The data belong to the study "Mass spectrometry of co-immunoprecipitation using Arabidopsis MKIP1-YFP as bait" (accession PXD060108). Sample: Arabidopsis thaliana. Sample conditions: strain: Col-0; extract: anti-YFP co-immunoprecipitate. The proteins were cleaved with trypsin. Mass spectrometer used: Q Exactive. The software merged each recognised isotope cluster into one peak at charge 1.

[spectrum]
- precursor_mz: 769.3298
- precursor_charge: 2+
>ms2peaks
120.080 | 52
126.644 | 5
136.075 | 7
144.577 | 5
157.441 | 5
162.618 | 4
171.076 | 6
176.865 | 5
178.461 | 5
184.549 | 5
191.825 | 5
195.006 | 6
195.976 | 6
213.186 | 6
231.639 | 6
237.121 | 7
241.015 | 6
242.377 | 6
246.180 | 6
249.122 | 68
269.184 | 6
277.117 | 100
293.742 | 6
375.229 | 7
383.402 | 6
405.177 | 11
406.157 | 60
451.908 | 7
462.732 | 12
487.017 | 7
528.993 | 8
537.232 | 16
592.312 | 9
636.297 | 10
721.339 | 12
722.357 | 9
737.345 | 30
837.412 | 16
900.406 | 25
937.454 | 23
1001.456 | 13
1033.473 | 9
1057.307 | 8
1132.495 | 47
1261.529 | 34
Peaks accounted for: 120.080 = immonium F | 136.075 = immonium Y | 249.122 = a2 | 277.117 = b2 | 405.177 = y3-NH3 | 406.157 = b3 | 537.232 = y4 | 636.297 = y5 | 737.345 = y6 | 900.406 = y7 | 937.454 = y8-CH4SO | 1001.456 = y8 | 1132.495 = y9 | 1261.529 = y10
Sequence: FEEMTYTVDQM[+15.9949]K
Est. probability: 99%
PTMs: oxidation on M11 | Chemical formula: C66H100N14O24S2 | Share of listed intensity explained: 70% | Bonds covered: 7 of 11 | Order not shown by the fragments: F1-E2, D9-K12